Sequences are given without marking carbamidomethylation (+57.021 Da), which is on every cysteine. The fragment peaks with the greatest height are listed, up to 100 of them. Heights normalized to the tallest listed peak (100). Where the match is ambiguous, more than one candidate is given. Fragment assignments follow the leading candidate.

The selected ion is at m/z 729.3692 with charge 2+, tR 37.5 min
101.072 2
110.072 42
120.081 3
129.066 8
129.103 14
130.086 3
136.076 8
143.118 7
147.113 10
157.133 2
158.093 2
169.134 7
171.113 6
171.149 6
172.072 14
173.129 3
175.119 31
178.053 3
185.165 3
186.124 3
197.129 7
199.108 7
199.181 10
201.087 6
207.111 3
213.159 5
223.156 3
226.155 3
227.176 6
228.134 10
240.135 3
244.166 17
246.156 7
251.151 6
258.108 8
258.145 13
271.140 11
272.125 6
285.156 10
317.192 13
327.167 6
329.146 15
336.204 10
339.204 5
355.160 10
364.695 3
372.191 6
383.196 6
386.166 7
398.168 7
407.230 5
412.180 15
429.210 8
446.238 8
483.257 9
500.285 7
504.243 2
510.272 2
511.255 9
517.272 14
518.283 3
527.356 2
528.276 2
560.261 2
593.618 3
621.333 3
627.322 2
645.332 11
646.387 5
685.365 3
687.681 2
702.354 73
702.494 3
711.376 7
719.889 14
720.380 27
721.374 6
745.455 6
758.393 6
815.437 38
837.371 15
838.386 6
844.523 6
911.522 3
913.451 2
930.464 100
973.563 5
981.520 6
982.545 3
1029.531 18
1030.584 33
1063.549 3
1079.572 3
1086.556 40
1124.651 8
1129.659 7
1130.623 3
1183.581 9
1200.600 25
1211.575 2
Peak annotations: 175.119: y_1 +R, 246.156: y_2 +A, 317.192: y_3 +A, 446.238: y_4 +E, 517.272: y_5 +A, 645.332: y_6 +Q, 702.354: y_7 +G, 815.437: y_8 +L, 930.464: y_9 +D, 1029.531: y_10 +V, 1086.556: y_11 +G, 1200.600: y_12 +N, 258.145: b_3 +SGI, 372.191: b_4 +N, 429.210: b_5 +G, 528.276: b_6 +V, 158.093: y_1-NH3, 627.322: y_6-H2O, 1183.581: y_12-NH3, 240.135: b_3-H2O, 355.160: b_4-NH3, 412.180: b_5-NH3, 510.272: b_6-H2O, 511.255: b_6-NH3, 500.285: a_6, 143.118: internal GI-CO, 171.113: internal GI, 172.072: internal NG, 201.087: internal AE, 228.134: internal IN, 271.140: internal NGV, 272.125: internal GVD, 285.156: internal GIN, 329.146: internal QAE, 386.166: internal NGVD, 101.072: imm. Q
Proposed sequence: SGINGVDLGQAEAAR
Confidence: confident
Theoretical neutral mass: 1456.7270 Da; Matched intensity: 56%; Cleavages seen: 12 of 14; Organism: Frankia alni; Order not fixed by the main ion series: S1-I3

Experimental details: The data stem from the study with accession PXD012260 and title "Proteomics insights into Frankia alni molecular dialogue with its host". The specimen is from Frankia alni ACN14a. Proteomic profiling of the nitrogen-fixing actinobacterium Frankia alni ACN14a to define proteins involved in its molecular dialogue with its actinorhizal plant host. Experimental condition: strain: ACN14a. The peptides result from digestion with trypsin. Instrument for these spectra: Q Exactive.